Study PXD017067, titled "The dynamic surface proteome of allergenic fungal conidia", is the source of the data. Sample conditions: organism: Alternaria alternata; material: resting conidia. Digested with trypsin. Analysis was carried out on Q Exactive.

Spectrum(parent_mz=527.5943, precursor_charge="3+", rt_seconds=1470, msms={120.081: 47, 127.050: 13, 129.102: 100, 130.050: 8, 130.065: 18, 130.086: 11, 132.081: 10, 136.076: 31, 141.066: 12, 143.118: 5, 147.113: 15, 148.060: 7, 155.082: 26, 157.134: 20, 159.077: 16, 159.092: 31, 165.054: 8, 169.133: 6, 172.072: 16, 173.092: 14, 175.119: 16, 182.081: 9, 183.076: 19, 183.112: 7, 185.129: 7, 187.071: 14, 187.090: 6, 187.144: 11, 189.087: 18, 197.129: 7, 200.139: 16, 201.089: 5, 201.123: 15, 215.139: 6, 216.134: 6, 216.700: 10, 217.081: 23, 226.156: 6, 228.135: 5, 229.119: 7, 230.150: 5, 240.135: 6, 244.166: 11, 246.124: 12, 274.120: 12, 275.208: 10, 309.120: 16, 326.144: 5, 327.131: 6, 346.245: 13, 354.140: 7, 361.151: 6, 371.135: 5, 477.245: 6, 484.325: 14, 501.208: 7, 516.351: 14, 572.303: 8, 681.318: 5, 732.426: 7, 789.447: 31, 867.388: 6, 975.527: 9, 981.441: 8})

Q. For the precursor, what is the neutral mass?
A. Applying (m/z − 1.00728) × 3 yields 1579.761 Da.

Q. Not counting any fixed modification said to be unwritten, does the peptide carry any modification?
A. Negative.

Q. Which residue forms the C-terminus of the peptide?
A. Lysine, written K.

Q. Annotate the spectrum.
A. y1 147.113; y2 275.208; y3 346.245; y5 516.351; y7 732.426; y8 789.447; y9 975.527; b2 201.089; y1-H2O 129.102; y1-NH3 130.086; b2-H2O 183.076; b4-H2O 354.140; b5-H2O 501.208; a2 173.092; immonium F 120.081; immonium W 159.092

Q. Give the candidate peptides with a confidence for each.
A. EAGNFSWGSEGIAKK
How sure: almost certain